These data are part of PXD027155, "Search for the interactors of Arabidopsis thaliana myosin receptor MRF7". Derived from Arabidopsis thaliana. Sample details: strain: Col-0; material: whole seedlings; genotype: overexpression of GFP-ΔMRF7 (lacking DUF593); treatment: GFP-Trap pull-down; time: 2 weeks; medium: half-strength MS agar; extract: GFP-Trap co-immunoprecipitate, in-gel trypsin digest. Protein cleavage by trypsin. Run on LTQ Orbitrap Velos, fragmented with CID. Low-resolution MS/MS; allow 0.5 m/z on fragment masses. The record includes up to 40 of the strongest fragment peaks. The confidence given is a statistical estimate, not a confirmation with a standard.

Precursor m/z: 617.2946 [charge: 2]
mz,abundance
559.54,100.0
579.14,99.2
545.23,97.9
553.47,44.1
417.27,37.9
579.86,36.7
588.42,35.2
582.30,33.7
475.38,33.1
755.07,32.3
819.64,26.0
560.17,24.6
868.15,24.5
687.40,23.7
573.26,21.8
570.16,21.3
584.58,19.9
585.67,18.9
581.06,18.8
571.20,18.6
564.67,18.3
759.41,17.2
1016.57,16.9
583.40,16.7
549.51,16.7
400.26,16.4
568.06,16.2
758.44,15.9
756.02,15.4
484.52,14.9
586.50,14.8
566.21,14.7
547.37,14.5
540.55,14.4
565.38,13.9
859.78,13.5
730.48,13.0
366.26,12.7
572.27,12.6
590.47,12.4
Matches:
1. GC(cam)EEAVIEQAK, 99%
Theoretical neutral mass: 1232.5707 Da
Precursor error: +3.2 ppm
Matched intensity: 15%
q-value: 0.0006
Precursor neutral mass: 1232.575 Da
Order not shown by the fragments: G1-C2, E8-K11
Peak identities:
588.42: y5
475.38: y4
687.40: y6
759.41: b7
1016.57: y9
758.44: y7
547.37: b5